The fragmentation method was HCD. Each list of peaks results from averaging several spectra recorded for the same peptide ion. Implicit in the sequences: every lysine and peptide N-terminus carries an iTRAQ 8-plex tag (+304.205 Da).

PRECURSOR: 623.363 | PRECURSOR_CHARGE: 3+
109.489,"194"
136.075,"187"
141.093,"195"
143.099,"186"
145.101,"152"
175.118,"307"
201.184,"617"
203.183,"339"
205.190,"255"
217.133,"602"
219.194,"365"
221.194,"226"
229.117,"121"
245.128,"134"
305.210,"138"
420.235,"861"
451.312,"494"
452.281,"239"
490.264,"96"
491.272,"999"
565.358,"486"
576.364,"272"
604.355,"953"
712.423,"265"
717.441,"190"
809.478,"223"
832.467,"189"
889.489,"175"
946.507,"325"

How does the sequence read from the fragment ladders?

A neutral mass of 1867.067 Da follows from the precursor at m/z 623.363 with charge 3+.

y series, reading in from the C-terminus, initial value water plus a proton (19.018):
y1 451.312: +432.294 = K(+304.21)
y2 565.358: +114.046 = N
y3 712.423: +147.065 = F
y4 809.478: +97.055 = P
Going from the last y ion to the whole peptide (MH+): 1058.60 = a gap, left open

We read the b series from the N-terminus, starting from a proton (1.007):
b1 420.235: +419.228 = D with the terminal +304.21
b2 491.272: +71.037 = A
b3 604.355: +113.083 = L/I
b4 717.441: +113.086 = L/I
b5 832.467: +115.026 = D
b6 889.489: +57.022 = G
b7 946.507: +57.018 = G

Given the precursor mass, the b ion at 946.507 and the y ion at 809.478 break bonds that are 113.10 apart: L/I

The match is DAILDGGIPFNK (calculated mass 1867.066 Da). The mass differences alone cannot distinguish L from I.

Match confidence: very strong, 99%
Fragment assignments: y1 = 451.31, y2 = 565.36, y3 = 712.42, y4 = 809.48, b1 = 420.24, b2 = 491.27, b3 = 604.36, b4 = 717.44, b5 = 832.47, b6 = 889.49, b7 = 946.51, a3 = 576.36, int(PF-CO) = 217.13, int(LD) = 229.12, int(PF) = 245.13, intact tag = 305.21